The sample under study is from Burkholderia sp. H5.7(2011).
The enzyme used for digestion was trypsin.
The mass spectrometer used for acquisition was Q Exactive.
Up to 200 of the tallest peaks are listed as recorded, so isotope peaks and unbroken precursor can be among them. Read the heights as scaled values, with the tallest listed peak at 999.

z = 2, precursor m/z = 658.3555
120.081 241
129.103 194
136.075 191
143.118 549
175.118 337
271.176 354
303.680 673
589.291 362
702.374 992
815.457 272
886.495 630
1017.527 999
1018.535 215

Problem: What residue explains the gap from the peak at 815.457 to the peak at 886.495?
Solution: A difference of 71.038 is observed; it matches alanine (A), residue mass 71.037.

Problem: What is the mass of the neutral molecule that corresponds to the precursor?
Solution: Computed: 1314.696 Da. Method: (m/z − 1.00728) × 2.

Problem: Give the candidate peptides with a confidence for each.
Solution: {"AGGIMAILGELDR": "almost certain, 99%"}

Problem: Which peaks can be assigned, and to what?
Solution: 175.118 -> y1 +R, 589.291 -> y5, 702.374 -> y6 +L, 815.457 -> y7 +I, 886.495 -> y8 +A, 1017.527 -> y9 +M, 1018.535 -> y9 isotope

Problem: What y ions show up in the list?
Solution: y1, y5, y6, y7, y8 and y9.

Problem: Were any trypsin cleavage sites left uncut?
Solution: Missed sites: 0.

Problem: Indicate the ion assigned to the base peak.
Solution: m/z 1017.527: y9, the last 9 residues (MAILGELDR), charge 1+.

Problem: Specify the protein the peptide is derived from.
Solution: Dihydroxy-acid dehydratase (ilvD, A0AAQ0FAF0, Burkholderia cepacia), residues 334 to 346; it is shared, with other genes numbering 2.